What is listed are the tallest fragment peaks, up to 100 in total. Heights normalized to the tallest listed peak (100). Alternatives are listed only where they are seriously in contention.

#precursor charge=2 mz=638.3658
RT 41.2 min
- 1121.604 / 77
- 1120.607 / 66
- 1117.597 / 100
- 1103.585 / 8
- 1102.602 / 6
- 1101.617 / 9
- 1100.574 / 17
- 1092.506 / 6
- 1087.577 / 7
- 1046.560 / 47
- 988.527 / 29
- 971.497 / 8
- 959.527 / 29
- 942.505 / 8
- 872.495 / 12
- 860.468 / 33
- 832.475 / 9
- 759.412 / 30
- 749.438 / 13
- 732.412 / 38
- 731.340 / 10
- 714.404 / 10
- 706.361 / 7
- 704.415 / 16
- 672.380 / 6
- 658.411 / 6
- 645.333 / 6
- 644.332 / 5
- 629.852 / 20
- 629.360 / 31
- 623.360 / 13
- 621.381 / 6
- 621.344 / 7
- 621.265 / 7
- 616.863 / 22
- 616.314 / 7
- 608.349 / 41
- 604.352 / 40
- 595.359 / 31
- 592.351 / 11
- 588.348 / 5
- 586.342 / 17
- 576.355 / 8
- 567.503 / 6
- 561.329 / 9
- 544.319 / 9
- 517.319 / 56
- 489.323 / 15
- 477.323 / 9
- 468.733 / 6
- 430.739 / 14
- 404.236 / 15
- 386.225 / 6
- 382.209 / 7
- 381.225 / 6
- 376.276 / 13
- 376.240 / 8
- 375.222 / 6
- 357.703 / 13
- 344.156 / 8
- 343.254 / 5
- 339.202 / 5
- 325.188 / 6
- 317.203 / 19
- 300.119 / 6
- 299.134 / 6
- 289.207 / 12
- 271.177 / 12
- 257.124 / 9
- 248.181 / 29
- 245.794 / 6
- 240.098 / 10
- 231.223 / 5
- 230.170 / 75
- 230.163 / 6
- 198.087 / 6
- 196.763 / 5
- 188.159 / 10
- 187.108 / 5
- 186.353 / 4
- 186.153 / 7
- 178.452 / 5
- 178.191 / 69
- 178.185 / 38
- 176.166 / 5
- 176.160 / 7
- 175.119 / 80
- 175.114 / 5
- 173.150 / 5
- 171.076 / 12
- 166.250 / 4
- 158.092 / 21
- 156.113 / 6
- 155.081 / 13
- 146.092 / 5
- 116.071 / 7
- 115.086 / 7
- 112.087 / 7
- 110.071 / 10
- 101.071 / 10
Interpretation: [+229.1629]-SSLSQQQLR, probability 99%
Molecular formula: C50[13C]4H95N16[15N]O18
Calculated mass: 1274.7146 Da
Error: +2.0 ppm
Cleavages seen: 8 of 8
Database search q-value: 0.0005
Precursor neutral mass: 1274.717 Da
Stretches of unproven order: none
Fragment annotation: [(175.119, "y1"), (544.319, "y4"), (672.380, "y5"), (759.412, "y6"), (872.495, "y7"), (959.527, "y8"), (317.203, "b1"), (404.236, "b2"), (517.319, "b3"), (604.352, "b4"), (732.412, "b5"), (860.468, "b6"), (988.527, "b7"), (1101.617, "b8"), (158.092, "y1-NH3"), (271.177, "y2-NH3"), (942.505, "y8-NH3"), (386.225, "b2-H2O"), (586.342, "b4-H2O"), (714.404, "b5-H2O"), (971.497, "b7-NH3"), (289.207, "a1"), (376.240, "a2"), (489.323, "a3"), (576.355, "a4"), (704.415, "a5"), (832.475, "a6"), (629.360, "precursor-H2O^2"), (629.852, "precursor-NH3^2"), (344.156, "int SQQ"), (101.071, "imm(Q)"), (112.087, "imm(R-NH3)"), (230.170, "intact tag")]

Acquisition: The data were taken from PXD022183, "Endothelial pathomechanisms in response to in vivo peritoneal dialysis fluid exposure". The origin of the sample is Homo sapiens. The proteins were cleaved with trypsin. Measured on Q Exactive (HCD).